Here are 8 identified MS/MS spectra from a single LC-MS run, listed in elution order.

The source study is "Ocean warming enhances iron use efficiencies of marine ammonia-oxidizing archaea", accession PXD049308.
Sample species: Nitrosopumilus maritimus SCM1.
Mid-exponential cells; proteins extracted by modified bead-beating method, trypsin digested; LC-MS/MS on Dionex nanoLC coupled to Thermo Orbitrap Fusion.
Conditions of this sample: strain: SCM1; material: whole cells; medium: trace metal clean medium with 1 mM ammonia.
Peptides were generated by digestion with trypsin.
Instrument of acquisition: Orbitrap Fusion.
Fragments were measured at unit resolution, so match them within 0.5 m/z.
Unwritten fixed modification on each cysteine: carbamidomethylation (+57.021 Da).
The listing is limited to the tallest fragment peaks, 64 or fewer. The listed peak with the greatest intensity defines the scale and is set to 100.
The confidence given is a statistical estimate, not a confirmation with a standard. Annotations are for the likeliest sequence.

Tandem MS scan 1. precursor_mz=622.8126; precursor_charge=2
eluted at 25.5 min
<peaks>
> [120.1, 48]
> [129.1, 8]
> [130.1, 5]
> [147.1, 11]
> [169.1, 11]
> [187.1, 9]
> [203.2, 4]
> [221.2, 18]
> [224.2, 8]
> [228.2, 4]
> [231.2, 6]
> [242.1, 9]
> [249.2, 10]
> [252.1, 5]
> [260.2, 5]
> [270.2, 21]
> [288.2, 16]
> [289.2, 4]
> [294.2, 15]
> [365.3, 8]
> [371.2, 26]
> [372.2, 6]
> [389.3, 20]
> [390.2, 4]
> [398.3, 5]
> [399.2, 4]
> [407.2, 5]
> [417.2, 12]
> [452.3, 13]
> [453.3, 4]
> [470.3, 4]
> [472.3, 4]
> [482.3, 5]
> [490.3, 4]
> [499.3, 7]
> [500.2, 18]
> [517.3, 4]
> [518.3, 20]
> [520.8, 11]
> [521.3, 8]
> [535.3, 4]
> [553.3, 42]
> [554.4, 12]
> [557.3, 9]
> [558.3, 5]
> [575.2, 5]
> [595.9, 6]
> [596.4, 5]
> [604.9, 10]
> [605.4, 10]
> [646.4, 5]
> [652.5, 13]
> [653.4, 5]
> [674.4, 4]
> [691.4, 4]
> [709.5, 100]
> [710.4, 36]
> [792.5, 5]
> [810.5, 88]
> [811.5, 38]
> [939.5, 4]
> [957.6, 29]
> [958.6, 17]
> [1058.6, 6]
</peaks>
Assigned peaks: 147.1 [y1 +K]; 294.2 [y2 +F]; 365.3 [y3 +A]; 452.3 [y4 +S]; 553.3 [y5 +T]; 652.5 [y6 +V]; 709.5 [y7 +G]; 810.5 [y8 +T]; 957.6 [y9 +F]; 1058.6 [y10 +T]; 187.1 [b2 +EG]; 288.2 [b3 +T]; 129.1 [y1-H2O]; 535.3 [y5-H2O]; 691.4 [y7-H2O]; 792.5 [y8-H2O]; 939.5 [y9-H2O]; 520.8 [y10-H2O^2]; 169.1 [b2-H2O]; 270.2 [b3-H2O]; 417.2 [b4-H2O]; 518.3 [b5-H2O]; 575.2 [b6-H2O]; 674.4 [b7-H2O]; 260.2 [a3]; 407.2 [a4]; 120.1 [imm. F]; 453.3 [y4 13C]; 554.4 [y5 13C]; 653.4 [y6 13C]; 710.4 [y7 13C]; 811.5 [y8 13C]; 958.6 [y9 13C]
Peptide call: EGTFTGVTSAFK (confident)
PTMs: none
Calculated mass: 1243.6085 Da
Matched intensity: 72%
Bond coverage: 10 of 11
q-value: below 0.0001
From protein: Uncharacterized protein (Nmar_1651, A9A1N2)

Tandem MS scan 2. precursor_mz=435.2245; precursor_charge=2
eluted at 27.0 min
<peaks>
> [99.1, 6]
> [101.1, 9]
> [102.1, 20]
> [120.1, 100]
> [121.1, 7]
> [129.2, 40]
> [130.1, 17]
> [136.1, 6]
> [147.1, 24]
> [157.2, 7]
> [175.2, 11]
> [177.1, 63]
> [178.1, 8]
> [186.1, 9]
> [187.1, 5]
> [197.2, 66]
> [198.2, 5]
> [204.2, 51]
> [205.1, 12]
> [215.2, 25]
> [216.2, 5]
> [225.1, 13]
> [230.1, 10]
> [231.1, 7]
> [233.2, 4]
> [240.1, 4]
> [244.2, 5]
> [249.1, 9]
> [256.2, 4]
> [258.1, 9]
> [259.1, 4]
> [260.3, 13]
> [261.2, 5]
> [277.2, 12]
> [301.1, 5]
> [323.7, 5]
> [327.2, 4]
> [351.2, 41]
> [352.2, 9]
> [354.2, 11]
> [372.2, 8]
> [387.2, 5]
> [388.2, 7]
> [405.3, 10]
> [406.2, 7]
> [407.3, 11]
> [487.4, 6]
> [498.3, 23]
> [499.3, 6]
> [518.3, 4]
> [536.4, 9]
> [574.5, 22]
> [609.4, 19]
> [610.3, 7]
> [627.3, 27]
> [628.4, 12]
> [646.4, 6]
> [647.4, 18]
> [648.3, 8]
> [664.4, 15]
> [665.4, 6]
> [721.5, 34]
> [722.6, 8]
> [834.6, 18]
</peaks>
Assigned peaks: 147.1 [y1 +K]; 204.2 [y2 +G]; 351.2 [y3 +F]; 498.3 [y4 +F]; 627.3 [y5 +E]; 372.2 [b3 +EIE]; 129.2 [y1-H2O]; 186.1 [y2-H2O]; 225.1 [b2-H2O]; 354.2 [b3-H2O]; 102.1 [a1]; 215.2 [a2]; 120.1 [imm. F]; 352.2 [y3 13C]; 499.3 [y4 13C]; 628.4 [y5 13C]
Peptide call: EIEFFGK (confident)
PTMs: none
Calculated mass: 868.4331 Da
Matched intensity: 43%
Bond coverage: 5 of 6
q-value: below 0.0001
From protein: Geranylgeranyl reductase (Nmar_0631, A9A398)

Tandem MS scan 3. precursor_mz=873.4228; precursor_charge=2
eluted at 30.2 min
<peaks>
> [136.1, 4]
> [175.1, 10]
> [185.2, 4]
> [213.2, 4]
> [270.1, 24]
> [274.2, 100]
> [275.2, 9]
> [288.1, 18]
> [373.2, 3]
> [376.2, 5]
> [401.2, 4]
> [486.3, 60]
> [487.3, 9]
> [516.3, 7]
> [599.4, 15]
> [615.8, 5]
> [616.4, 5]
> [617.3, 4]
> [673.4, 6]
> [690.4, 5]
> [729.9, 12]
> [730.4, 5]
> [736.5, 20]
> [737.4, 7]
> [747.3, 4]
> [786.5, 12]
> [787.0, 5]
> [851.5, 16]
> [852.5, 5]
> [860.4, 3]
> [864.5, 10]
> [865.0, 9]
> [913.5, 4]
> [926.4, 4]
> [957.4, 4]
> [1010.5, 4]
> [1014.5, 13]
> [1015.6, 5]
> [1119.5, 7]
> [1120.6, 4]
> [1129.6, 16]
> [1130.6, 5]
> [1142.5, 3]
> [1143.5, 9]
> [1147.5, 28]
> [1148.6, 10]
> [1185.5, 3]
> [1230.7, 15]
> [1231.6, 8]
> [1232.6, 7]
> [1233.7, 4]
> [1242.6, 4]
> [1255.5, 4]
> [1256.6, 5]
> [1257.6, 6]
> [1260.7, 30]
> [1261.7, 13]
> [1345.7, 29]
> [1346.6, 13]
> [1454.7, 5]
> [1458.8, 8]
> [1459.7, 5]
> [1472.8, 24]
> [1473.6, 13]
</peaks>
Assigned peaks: 274.2 [y2 +VR]; 486.3 [y4 +PD]; 736.5 [y6 +HI]; 851.5 [y7 +D]; 1014.5 [y8 +Y]; 1129.6 [y9 +D]; 1230.7 [y10 +T]; 615.8 [y10^2]; 1345.7 [y11 +D]; 673.4 [y11^2]; 1458.8 [y12 +L]; 729.9 [y12^2]; 288.1 [b3 +SSL]; 401.2 [b4 +L]; 516.3 [b5 +D]; 1010.5 [b9]; 1147.5 [b10 +H]; 1260.7 [b11 +I]; 1472.8 [b13 +PD]; 270.1 [b3-H2O]; 1242.6 [b11-H2O]; 1454.7 [b13-H2O]; 373.2 [a4]; 1119.5 [a10]; 175.1 [b2 or y1]; 599.4 [y5 or b6-H2O]; 786.5 [y13^2 or b14^2]; 864.5 [precursor-H2O^2]; 136.1 [imm. Y]; 487.3 [y4 13C]; 737.4 [y6 13C]; 852.5 [y7 13C]; 1015.6 [y8 13C]; 1130.6 [y9 13C]; 1148.6 [b10 13C]; 1231.6 [y10 13C]; 1261.7 [b11 13C]; 1346.6 [y11 13C]; 1459.7 [y12 13C]; 1473.6 [b13 13C]
Peptide call: SSLLDTDYDHIPDVR (confident)
PTMs: none
Calculated mass: 1744.8268 Da
Matched intensity: 84%
Bond coverage: 10 of 14
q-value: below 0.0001
From protein: Thrombospondin type 3 repeat (Nmar_1526, A9A4W8)

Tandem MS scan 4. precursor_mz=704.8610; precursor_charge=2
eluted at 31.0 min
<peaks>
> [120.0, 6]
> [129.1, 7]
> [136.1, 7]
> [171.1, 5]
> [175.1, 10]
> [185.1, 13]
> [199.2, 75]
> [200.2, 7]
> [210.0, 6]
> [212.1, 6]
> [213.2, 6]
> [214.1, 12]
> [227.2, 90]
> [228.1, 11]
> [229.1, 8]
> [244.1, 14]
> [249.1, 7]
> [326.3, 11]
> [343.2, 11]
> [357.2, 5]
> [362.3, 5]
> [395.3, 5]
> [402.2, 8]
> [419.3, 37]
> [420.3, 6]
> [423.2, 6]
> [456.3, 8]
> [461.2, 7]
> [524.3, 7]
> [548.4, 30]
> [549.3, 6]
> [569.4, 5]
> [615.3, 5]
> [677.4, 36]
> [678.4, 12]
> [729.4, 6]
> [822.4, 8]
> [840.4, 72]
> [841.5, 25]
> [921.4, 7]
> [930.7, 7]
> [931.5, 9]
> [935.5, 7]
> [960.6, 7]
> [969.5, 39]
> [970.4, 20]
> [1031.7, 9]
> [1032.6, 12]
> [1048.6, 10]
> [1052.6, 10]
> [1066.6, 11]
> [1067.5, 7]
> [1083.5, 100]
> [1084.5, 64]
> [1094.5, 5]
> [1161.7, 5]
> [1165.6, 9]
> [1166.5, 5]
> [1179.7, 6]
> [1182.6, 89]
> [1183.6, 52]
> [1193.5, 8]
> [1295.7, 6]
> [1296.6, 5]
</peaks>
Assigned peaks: 175.1 [y1 +R]; 419.3 [y3 +PF]; 548.4 [y4 +E]; 677.4 [y5 +E]; 840.4 [y6 +Y]; 969.5 [y7 +E]; 1083.5 [y8 +N]; 1182.6 [y9 +V]; 1295.7 [y10 +L]; 227.2 [b2 +LL]; 326.3 [b3 +V]; 569.4 [b5 +NE]; 402.2 [y3-NH3]; 822.4 [y6-H2O]; 1066.6 [y8-NH3]; 1165.6 [y9-NH3]; 423.2 [b4-NH3]; 199.2 [a2]; 120.0 [imm. F]; 136.1 [imm. Y]; 420.3 [y3 13C]; 549.3 [y4 13C]; 678.4 [y5 13C]; 841.5 [y6 13C]; 970.4 [y7 13C]; 1067.5 [y8-NH3 13C]; 1084.5 [y8 13C]; 1166.5 [y9-NH3 13C]; 1183.6 [y9 13C]; 1296.6 [y10 13C]
Peptide call: LLVNEYEEPFR (confident)
PTMs: none
Calculated mass: 1407.7034 Da
Matched intensity: 77%
Bond coverage: 9 of 10
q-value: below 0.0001
From protein: Porphyromonas-type peptidyl-arginine deiminase (Nmar_0687, A9A494)

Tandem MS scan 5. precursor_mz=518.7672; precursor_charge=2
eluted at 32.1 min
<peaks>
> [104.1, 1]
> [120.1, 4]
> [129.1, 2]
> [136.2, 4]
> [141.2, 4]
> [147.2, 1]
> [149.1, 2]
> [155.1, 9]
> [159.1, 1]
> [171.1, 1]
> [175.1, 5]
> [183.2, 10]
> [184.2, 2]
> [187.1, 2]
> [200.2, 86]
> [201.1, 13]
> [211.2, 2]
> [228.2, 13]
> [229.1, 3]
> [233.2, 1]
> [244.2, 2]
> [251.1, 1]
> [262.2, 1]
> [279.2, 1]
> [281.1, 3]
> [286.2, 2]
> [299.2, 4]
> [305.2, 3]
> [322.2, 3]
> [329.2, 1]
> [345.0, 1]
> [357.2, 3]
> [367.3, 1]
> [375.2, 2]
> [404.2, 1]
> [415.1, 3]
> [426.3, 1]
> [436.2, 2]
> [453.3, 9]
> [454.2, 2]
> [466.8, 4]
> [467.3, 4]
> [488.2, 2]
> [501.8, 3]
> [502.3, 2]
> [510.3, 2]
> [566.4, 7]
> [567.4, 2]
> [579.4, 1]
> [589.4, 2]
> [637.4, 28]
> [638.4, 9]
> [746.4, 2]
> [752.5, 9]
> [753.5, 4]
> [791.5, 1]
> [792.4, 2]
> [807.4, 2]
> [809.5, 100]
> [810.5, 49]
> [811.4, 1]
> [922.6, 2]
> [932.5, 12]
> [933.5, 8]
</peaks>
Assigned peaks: 175.1 [y1 +R]; 322.2 [y2 +F]; 453.3 [y3 +M]; 637.4 [y5 +AL]; 752.5 [y6 +D]; 809.5 [y7 +G]; 228.2 [b2 +NI]; 305.2 [y2-NH3]; 436.2 [y3-NH3]; 792.4 [y7-NH3]; 200.2 [a2]; 120.1 [imm. F]; 638.4 [y5 13C]; 753.5 [y6 13C]; 810.5 [y7 13C]
Peptide call: NIGDALMFR (confident)
PTMs: none
Calculated mass: 1035.5172 Da
Matched intensity: 69%
Bond coverage: 6 of 8
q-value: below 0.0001
From protein: histidine kinase (Nmar_1766, A9A3W2)

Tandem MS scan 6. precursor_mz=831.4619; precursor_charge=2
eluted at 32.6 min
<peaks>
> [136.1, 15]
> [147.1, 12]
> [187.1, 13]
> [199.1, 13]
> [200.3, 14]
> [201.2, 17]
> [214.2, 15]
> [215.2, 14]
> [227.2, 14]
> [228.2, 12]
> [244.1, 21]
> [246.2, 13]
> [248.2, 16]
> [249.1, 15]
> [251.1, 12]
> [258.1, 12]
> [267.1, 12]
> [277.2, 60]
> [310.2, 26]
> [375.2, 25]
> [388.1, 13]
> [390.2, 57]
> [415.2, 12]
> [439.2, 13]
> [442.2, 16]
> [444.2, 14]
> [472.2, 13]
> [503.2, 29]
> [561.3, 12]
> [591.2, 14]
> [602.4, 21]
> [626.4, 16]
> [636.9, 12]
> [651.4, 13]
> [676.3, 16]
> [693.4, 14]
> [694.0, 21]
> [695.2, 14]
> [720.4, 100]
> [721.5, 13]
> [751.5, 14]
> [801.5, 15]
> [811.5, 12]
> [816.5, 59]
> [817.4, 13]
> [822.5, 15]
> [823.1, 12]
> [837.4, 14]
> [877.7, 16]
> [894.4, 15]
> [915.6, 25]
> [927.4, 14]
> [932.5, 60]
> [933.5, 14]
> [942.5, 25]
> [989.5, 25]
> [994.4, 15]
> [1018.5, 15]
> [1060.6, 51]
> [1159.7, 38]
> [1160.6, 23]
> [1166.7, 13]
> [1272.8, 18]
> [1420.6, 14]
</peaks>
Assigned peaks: 147.1 [y1 +K]; 310.2 [y2 +Y]; 439.2 [y3 +E]; 720.4 [y6 +PAL]; 932.5 [y8 +PD]; 1060.6 [y9 +K]; 1159.7 [y10 +V]; 1272.8 [y11 +L]; 636.9 [y11^2]; 693.4 [y12^2 +I]; 277.2 [b2 +FE]; 390.2 [b3 +I]; 503.2 [b4 +L]; 602.4 [b5 +V]; 942.5 [b8 +KPD]; 822.5 [precursor-H2O^2]; 136.1 [imm. Y]; 721.5 [y6 13C]; 933.5 [y8 13C]; 1160.6 [y10 13C]
Peptide call: FEILVKPDPALEYK (confident)
PTMs: none
Calculated mass: 1660.9076 Da
Matched intensity: 47%
Bond coverage: 9 of 13
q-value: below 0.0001
From protein: Shwachman-Bodian-Diamond syndrome protein (Nmar_0430, A9A5C7)

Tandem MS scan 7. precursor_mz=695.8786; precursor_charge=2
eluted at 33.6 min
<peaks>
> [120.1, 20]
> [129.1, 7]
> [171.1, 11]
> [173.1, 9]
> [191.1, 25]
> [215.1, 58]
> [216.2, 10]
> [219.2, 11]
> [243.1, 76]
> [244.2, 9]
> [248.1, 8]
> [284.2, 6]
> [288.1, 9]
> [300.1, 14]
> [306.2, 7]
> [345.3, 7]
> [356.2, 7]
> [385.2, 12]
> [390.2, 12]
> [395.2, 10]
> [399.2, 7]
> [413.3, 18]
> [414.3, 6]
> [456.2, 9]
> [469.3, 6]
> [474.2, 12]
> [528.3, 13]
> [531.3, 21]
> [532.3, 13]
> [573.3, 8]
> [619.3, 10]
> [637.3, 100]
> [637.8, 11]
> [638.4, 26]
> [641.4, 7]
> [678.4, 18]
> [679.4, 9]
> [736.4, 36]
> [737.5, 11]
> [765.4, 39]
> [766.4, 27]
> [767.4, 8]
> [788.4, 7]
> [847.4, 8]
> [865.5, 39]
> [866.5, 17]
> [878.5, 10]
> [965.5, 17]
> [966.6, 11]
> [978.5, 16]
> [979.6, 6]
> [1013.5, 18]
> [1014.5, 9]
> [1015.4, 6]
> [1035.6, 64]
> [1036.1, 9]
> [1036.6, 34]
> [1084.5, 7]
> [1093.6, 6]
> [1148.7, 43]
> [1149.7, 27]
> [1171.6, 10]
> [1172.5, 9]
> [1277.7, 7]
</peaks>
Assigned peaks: 248.1 [y2 +TK]; 637.3 [y5 +PYE]; 736.4 [y6 +V]; 865.5 [y7 +E]; 978.5 [y8 +L]; 1035.6 [y9 +G]; 1148.7 [y10 +L]; 1277.7 [y11 +E]; 243.1 [b2 +IE]; 356.2 [b3 +L]; 413.3 [b4 +G]; 129.1 [y1-H2O]; 619.3 [y5-H2O]; 847.4 [y7-H2O]; 395.2 [b4-H2O]; 215.1 [a2]; 385.2 [a4]; 414.3 [b4 13C]; 737.5 [y6 13C]; 866.5 [y7 13C]; 979.6 [y8 13C]; 1149.7 [y10 13C]
Peptide call: IELGLEVPYETK (confident)
PTMs: none
Calculated mass: 1389.7391 Da
Matched intensity: 52%
Bond coverage: 8 of 11
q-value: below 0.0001
From protein: Proteinase inhibitor I1 Kazal (Nmar_1015, A9A3H9)

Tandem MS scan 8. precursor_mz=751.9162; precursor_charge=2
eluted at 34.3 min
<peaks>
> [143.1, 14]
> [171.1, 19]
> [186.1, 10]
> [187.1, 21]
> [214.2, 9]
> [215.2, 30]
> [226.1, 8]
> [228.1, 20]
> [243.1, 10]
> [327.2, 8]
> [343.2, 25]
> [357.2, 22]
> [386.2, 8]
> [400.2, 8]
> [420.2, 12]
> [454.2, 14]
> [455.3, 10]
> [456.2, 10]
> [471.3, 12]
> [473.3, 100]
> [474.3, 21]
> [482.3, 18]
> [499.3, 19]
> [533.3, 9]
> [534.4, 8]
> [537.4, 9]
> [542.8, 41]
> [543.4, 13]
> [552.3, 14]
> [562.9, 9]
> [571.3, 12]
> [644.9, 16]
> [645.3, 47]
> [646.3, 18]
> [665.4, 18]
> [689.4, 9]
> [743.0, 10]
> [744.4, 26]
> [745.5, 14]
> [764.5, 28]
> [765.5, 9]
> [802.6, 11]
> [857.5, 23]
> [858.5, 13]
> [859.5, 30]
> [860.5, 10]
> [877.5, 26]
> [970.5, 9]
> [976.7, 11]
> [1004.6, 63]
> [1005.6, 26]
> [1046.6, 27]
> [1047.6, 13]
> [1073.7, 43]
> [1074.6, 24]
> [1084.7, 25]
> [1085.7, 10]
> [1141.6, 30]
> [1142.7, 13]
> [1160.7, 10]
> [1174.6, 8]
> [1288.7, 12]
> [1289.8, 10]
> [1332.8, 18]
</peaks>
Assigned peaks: 552.3 [y5]; 665.4 [y6 +L]; 764.5 [y7 +V]; 877.5 [y8 +I]; 976.7 [y9 +V]; 1073.7 [y10 +P]; 537.4 [y10^2]; 1160.7 [y11 +S]; 1332.8 [y13 +GD]; 171.1 [b2 +VA]; 228.1 [b3 +G]; 343.2 [b4 +D]; 420.2 [y4-H2O]; 859.5 [y8-H2O]; 143.1 [a2]; 499.3 [a6]; 743.0 [precursor-H2O^2]; 765.5 [y7 13C]; 1074.6 [y10 13C]
Peptide call: VAGDSPVIVLNGFSK (confident)
PTMs: none
Calculated mass: 1501.8140 Da
Matched intensity: 30%
Bond coverage: 9 of 14
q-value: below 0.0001
From protein: Aminotransferase (Nmar_0177, A9A1V2)